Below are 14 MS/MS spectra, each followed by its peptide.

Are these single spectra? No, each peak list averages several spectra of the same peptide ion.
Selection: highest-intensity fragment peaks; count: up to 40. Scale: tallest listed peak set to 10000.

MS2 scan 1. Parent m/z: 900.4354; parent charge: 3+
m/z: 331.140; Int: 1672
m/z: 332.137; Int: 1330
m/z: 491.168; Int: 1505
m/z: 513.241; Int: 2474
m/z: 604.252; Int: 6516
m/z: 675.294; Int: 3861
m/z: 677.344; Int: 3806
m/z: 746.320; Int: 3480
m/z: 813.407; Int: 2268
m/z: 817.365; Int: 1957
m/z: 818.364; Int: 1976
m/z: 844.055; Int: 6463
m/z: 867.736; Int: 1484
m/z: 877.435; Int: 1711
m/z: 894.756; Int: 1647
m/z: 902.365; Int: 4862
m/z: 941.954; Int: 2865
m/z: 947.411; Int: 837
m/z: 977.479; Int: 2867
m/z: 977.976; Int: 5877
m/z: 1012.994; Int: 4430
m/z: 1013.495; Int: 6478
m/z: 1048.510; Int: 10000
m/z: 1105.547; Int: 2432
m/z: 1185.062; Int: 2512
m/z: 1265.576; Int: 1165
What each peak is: 331.140: b3 | 491.168: b4 | 604.252: b5 | 675.294: b6 | 746.320: b7 | 813.407: y15^2+ | 817.365: b8 | 818.364: b8 M+1 | 877.435: y16^2+ | 894.756: precursor-NH3^3+ | 941.954: y17^2+ | 977.479: y18^2+ | 977.976: y18^2+ M+1 | 1012.994: y19^2+ | 1013.495: y19^2+ M+1 | 1048.510: y20^2+ | 1185.062: y22^2+
Sequences that fit:
- VAC(+57.02)C(+57.02)IAAAEQSSVPISVHYDHGISK (90%)

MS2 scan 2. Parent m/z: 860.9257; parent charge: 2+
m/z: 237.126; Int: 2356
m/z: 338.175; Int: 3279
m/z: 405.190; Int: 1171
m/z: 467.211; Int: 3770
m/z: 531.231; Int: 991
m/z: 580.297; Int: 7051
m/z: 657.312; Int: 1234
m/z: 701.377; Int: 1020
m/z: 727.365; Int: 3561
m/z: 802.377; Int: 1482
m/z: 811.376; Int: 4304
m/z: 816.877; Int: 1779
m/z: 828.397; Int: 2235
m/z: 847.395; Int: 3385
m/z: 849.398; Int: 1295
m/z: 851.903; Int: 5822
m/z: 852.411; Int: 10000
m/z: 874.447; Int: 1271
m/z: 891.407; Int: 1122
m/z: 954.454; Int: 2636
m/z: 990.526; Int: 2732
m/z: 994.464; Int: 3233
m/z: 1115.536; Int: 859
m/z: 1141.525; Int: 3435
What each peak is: 237.126: b2 | 338.175: b3 | 467.211: b4 | 580.297: b5 | 727.365: b6 | 802.377: y13-H2O^2+ | 811.376: y13^2+ | 847.395: y7 | 851.903: precursor-H2O^2+ | 852.411: precursor-NH3^2+ | 874.447: b7 | 994.464: y8 | 1141.525: y9
Sequences that fit:
- VHTEIFFSDGNIWR (99%)

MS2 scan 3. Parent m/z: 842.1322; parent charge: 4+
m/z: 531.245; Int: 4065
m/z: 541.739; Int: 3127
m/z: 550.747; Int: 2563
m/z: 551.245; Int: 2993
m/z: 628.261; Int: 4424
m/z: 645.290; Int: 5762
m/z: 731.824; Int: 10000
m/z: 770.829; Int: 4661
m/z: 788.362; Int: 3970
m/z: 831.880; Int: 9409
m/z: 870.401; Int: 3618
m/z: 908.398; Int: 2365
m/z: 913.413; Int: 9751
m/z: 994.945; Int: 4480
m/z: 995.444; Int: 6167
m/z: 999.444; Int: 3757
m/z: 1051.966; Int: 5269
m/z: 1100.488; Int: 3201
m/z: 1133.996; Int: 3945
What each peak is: 531.245: b5 | 628.261: b6-NH3 | 645.290: b6 | 731.824: y12^2+ | 788.362: y13^2+ | 831.880: y14^2+ | 870.401: b8 | 913.413: y15^2+ | 994.945: y16^2+ | 995.444: y16^2+ M+1 | 999.444: b9 | 1051.966: y17^2+ | 1100.488: b10
Sequences that fit:
- VGPYNNPQETYNYYSLPFC(+57.02)HASENHVHK (90%)

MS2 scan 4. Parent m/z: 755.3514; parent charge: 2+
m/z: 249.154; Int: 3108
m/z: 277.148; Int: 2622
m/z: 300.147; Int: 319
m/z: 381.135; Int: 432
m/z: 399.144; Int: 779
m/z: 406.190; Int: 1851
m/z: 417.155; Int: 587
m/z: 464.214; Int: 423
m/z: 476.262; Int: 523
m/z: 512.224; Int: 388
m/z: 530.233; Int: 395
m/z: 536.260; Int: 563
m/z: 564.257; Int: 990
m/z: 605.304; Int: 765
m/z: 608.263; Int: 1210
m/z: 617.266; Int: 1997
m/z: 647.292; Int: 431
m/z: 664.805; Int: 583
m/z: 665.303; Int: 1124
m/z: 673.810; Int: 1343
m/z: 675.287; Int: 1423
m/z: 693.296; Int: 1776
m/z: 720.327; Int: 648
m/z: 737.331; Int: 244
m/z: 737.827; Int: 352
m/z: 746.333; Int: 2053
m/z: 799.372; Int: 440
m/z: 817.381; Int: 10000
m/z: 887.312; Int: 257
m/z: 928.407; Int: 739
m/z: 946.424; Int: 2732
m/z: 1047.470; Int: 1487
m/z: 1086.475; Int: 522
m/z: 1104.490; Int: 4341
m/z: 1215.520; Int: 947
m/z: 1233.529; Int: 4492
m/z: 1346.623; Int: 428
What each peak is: 249.154: a2 | 277.148: b2 | 300.147: LEG internal | 406.190: b3 | 417.155: EGTE internal | 476.262: y4 | 536.260: a5 | 564.257: b5 | 605.304: y5 | 608.263: y11-H2O^2+ | 617.266: y11^2+ | 664.805: y12-H2O^2+ | 665.303: y12-NH3^2+ | 673.810: y12^2+ | 675.287: b6-H2O | 693.296: b6 | 720.327: y6 | 746.333: precursor-H2O^2+ | 799.372: y7-H2O | 817.381: y7 | 928.407: y8-H2O | 946.424: y8 | 1047.470: y9 | 1086.475: y10-H2O | 1104.490: y10 | 1215.520: y11-H2O | 1233.529: y11 | 1346.623: y12
Sequences that fit:
- YLEGTEPDEETVK (99%)

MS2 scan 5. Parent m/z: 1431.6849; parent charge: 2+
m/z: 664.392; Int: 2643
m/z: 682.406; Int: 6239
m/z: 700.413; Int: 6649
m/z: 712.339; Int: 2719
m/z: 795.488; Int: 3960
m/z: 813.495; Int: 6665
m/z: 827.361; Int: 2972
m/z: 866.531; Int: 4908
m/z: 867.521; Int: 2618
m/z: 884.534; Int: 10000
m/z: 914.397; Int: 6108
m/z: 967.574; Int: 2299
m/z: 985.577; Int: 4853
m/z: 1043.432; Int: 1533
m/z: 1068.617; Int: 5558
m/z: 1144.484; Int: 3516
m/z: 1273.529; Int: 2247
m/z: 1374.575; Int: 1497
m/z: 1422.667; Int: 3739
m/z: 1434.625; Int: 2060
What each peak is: 682.406: b7-H2O | 700.413: b7 | 712.339: y6 | 795.488: b8-H2O | 813.495: b8 | 827.361: y7 | 884.534: b9 | 914.397: y8 | 967.574: b10-H2O | 985.577: b10 | 1043.432: y9 | 1068.617: b11-H2O | 1144.484: y10 | 1273.529: y11 | 1374.575: y12 | 1422.667: precursor-H2O^2+
Sequences that fit:
- VLTVSSILATTGTDETETESDDSTVYK (90%)

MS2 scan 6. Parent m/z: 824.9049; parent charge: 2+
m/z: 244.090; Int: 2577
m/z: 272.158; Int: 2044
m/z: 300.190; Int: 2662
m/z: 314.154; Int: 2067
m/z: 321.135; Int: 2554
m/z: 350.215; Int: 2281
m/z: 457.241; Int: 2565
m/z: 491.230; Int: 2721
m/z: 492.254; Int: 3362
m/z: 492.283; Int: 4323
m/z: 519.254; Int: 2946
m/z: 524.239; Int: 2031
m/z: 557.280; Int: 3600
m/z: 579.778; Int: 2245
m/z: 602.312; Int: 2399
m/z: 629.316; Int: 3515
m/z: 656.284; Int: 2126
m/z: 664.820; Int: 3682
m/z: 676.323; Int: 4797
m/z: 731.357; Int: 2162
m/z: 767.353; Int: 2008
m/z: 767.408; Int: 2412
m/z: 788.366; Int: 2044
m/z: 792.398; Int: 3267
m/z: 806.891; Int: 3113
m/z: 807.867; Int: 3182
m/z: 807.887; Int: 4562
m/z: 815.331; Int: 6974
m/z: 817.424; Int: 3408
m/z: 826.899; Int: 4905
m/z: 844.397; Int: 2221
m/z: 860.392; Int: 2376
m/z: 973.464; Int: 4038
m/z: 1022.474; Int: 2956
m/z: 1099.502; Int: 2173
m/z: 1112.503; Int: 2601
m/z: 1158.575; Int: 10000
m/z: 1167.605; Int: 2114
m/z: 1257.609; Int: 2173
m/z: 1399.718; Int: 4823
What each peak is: 272.158: VAT internal | 300.190: b3 | 321.135: y3 | 491.230: y5 | 602.312: b6 | 676.323: y7 | 731.357: b7 | 860.392: b8 | 973.464: b9 | 1158.575: b11 | 1257.609: b12
Sequences that fit:
- VLSSQSEELGQVATSN (99%)

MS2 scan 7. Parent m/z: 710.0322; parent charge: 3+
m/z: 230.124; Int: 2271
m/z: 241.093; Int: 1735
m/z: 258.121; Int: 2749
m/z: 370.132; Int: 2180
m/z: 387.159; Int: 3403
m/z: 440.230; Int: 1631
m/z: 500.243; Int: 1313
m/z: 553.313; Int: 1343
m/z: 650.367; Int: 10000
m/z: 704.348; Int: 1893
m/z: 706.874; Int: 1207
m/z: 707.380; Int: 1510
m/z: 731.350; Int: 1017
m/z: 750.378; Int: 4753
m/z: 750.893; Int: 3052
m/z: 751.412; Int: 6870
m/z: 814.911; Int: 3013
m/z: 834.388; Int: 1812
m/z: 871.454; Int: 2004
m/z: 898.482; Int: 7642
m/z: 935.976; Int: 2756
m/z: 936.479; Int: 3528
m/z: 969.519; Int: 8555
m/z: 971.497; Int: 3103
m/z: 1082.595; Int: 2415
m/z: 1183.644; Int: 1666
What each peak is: 230.124: a2 | 258.121: b2 | 387.159: b3 | 440.230: y3 | 500.243: b4 | 553.313: y4 | 650.367: y5 | 704.348: precursor-NH3^3+ | 706.874: y13^2+ | 707.380: y13^2+ M+1 | 751.412: y6 | 814.911: y15^2+ | 871.454: y16^2+ | 898.482: y7 | 935.976: y17^2+ | 936.479: y17^2+ M+1 | 969.519: y8 | 971.497: y18^2+ | 1082.595: y9 | 1183.644: y10
Sequences that fit:
- WAELESGATTIAFTPLHQR (99%)

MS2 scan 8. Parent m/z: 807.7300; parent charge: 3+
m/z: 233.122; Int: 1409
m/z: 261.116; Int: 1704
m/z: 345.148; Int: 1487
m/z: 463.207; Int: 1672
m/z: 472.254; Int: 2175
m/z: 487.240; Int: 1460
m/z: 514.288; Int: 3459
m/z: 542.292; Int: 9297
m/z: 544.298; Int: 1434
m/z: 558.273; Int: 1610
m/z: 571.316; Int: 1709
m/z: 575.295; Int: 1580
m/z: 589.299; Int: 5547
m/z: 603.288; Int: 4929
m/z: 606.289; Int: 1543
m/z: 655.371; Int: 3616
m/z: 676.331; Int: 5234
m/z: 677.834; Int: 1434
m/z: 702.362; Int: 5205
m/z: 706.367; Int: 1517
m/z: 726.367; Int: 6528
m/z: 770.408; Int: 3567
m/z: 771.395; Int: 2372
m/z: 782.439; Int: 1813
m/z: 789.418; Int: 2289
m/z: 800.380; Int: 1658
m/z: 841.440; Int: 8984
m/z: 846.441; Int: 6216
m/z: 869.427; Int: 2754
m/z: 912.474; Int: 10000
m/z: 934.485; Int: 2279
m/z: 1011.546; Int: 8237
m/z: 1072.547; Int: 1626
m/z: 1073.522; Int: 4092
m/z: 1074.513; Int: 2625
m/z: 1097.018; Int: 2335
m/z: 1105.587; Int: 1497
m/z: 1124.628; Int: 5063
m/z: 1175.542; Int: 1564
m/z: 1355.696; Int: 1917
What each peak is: 589.299: b6 | 676.331: y6 | 702.362: b7 | 771.395: b8-H2O | 782.439: y8-CH4SO | 789.418: b8 | 846.441: b9 | 1097.018: y21^2+ | 1175.542: b12
Sequences that fit:
- VEGVGFISGEEAVN(+0.98)WGLSGPM(+15.99)LR (90%)
Source protein: NAD(P)H-quinone oxidoreductase subunit H, chloroplastic (ndhH, P25709)
Species: Zea mays

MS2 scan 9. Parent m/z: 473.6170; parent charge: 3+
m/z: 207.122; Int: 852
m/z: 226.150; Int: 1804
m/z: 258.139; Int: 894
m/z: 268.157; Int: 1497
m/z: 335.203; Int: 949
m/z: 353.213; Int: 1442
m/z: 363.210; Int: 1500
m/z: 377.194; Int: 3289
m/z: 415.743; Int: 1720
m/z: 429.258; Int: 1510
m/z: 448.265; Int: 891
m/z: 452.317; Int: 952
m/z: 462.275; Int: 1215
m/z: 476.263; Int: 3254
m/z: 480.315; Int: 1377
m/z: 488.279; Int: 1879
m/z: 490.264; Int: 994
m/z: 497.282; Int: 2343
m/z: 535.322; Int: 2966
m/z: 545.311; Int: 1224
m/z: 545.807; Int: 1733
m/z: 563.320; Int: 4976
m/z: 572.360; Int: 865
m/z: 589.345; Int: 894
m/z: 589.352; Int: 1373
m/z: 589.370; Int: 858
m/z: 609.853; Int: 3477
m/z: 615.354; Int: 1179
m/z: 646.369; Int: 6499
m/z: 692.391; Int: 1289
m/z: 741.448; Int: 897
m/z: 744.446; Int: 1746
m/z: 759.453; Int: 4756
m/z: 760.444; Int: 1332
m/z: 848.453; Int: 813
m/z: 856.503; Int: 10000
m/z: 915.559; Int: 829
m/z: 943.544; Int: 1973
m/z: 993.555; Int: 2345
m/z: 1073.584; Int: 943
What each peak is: 226.150: KP internal | 258.139: y2-H2O | 268.157: PIG internal | 363.210: KPH internal | 377.194: y3 | 415.743: b8^2+ | 462.275: VKPH internal | 476.263: y4 | 480.315: PIGLV internal | 488.279: y9-H2O^2+ | 497.282: y9^2+ | 535.322: a5 | 545.311: b5-H2O | 545.807: y10^2+ | 563.320: b5 | 589.352: y5 | 609.853: y11^2+ | 615.354: PHPIGL internal | 646.369: y6 | 741.448: y7-H2O | 759.453: y7 | 760.444: y7 M+1 | 856.503: y8 | 915.559: a9 | 943.544: b9 | 993.555: y9 | 1073.584: y10-NH3
Sequences that fit:
- TVKPHPIGLVTEK (99%)

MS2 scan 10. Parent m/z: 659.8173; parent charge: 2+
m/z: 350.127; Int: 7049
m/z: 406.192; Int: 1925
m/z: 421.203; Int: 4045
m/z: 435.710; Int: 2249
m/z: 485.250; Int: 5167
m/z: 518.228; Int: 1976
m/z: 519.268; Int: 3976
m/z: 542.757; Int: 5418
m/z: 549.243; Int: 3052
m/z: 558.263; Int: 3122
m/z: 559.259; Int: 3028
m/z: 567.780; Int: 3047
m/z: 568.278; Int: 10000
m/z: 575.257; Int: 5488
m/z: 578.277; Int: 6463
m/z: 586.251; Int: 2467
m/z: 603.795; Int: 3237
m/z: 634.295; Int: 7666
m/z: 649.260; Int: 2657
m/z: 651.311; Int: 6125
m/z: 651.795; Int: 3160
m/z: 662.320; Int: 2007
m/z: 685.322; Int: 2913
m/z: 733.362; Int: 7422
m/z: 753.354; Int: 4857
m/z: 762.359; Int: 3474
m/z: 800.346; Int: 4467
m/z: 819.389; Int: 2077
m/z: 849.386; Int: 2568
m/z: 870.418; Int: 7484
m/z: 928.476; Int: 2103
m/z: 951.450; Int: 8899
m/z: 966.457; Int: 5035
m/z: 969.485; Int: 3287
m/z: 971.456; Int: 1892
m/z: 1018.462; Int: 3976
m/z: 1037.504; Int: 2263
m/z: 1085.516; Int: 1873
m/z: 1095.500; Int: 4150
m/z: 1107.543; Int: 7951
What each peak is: 350.127: b3 | 406.192: y4 | 435.710: y8^2+ | 485.250: y9^2+ | 519.268: y5 | 542.757: y10^2+ | 558.263: a5 | 578.277: y11^2+ | 586.251: b5 | 634.295: y6 | 685.322: b6 | 733.362: y7 | 800.346: b7 | 870.418: y8 | 969.485: y9
Sequences that fit:
- YADVHVDIGSDK (99%)

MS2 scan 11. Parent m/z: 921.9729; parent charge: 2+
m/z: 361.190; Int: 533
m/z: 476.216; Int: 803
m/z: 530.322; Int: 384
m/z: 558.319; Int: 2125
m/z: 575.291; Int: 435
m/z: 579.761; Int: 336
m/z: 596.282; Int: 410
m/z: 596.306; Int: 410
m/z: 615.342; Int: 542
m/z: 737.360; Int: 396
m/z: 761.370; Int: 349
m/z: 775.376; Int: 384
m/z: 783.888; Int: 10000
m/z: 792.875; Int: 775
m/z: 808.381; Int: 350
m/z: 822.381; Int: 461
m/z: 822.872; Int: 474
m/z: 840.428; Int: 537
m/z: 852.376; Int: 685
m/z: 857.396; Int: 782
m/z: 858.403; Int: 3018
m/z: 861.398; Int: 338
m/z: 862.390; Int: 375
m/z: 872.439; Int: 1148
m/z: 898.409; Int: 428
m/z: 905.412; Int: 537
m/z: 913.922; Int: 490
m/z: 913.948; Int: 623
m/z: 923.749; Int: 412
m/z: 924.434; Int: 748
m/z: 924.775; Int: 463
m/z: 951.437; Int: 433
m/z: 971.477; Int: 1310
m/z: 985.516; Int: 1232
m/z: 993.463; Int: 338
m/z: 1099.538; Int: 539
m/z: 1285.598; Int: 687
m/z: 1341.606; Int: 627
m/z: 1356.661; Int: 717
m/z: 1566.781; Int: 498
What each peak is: 361.190: y2 | 476.216: y3 | 530.322: a5 | 558.319: b5 | 575.291: y4 | 615.342: b6 | 775.376: y14-NH3^2+ | 783.888: y14^2+ | 840.428: y15^2+ | 858.403: y7 | 872.439: b8 | 971.477: y8 | 985.516: b9 | 1099.538: y9 | 1285.598: y11 | 1356.661: y12 | 1566.781: y14
Sequences that fit:
- YLPLAGEQLPDAVDWR (99%)

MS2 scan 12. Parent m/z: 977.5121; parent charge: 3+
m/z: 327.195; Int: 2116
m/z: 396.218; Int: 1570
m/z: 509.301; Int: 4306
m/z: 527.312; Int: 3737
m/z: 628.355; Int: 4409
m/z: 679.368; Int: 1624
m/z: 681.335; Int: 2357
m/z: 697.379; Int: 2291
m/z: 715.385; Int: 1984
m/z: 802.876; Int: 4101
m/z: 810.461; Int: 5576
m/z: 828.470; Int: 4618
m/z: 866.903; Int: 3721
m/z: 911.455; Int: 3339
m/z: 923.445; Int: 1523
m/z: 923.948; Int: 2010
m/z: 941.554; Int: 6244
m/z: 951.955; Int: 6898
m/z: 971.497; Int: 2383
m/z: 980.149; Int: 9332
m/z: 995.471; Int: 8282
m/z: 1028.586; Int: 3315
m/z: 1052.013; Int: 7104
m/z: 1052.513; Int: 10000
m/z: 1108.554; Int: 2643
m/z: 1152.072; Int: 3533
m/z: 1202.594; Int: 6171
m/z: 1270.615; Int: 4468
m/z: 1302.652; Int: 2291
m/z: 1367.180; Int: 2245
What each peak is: 327.195: b3 | 396.218: b4-H2O | 509.301: b5-H2O | 527.312: b5 | 628.355: b6 | 681.335: y14^2+ | 697.379: b7-H2O | 715.385: b7 | 802.876: y17^2+ | 810.461: b8-H2O | 828.470: b8 | 866.903: y18^2+ | 911.455: y28^3+ | 923.445: y19^2+ | 923.948: y19^2+ M+1 | 941.554: b9 | 951.955: y20^2+ | 971.497: precursor-H2O^3+ | 995.471: y21^2+ | 1028.586: b10 | 1052.013: y22^2+ | 1052.513: y22^2+ M+1 | 1108.554: y23^2+ | 1152.072: y24^2+ | 1202.594: y25^2+ | 1302.652: y27^2+
Sequences that fit:
- VVQSLTSLISGLQGDAPADSAGRPYVGGSK (90%)

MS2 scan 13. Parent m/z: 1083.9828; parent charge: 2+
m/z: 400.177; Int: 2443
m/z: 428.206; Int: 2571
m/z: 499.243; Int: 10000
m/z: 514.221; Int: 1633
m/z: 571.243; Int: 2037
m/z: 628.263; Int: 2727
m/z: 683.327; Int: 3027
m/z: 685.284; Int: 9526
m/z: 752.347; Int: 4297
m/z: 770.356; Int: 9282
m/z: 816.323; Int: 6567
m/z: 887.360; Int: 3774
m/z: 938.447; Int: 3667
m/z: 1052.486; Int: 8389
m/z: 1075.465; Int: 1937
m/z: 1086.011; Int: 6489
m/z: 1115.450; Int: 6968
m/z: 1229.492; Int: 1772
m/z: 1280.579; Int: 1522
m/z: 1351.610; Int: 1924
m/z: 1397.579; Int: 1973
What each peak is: 400.177: AEQA internal | 428.206: b4 | 499.243: b5 | 514.221: y5 | 571.243: y6 | 628.263: y7 | 683.327: b7 | 685.284: y8 | 752.347: b8-H2O | 770.356: b8 | 816.323: y9 | 887.360: y10 | 938.447: b10 | 1052.486: b11 | 1075.465: precursor-NH3^2+ | 1115.450: y12 | 1229.492: y13 | 1280.579: b13 | 1351.610: b14 | 1397.579: y15
Sequences that fit:
- VAEQAPSSPANPMAMGGGSGFGF (99%)

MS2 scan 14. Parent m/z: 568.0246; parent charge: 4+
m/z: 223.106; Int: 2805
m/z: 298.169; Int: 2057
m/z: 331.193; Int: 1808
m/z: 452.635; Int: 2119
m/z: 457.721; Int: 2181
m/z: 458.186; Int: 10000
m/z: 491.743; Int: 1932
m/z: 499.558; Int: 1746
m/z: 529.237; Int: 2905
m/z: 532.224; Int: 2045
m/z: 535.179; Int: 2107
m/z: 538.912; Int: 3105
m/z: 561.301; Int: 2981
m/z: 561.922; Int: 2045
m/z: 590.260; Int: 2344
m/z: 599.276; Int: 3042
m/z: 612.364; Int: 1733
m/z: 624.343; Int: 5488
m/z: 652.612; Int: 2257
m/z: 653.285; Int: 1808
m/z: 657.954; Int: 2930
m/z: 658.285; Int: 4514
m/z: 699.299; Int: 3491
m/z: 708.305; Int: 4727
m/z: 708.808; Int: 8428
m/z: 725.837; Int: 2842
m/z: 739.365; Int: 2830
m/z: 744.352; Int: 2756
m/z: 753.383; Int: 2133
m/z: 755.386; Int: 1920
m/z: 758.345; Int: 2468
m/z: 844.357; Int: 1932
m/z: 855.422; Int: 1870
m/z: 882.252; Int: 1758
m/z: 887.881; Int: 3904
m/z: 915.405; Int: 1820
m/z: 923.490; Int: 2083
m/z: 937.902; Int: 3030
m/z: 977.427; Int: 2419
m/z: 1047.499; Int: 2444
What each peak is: 298.169: VPT internal | 331.193: y3 | 458.186: PTSGD internal | 590.260: y10-H2O^2+ | 599.276: y10^2+ | 624.343: y5 | 657.954: y18^3+ | 658.285: y18^3+ M+1 | 699.299: y12-H2O^2+ | 708.305: y12^2+ | 739.365: y6 | 755.386: b8 | 937.902: y17^2+ | 977.427: y18-H2O^2+
Sequences that fit:
- VVVPTSGDVSMEDVDDHRPSK (90%)

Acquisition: The sample comes from Zea mays. The fragmentation method was CID.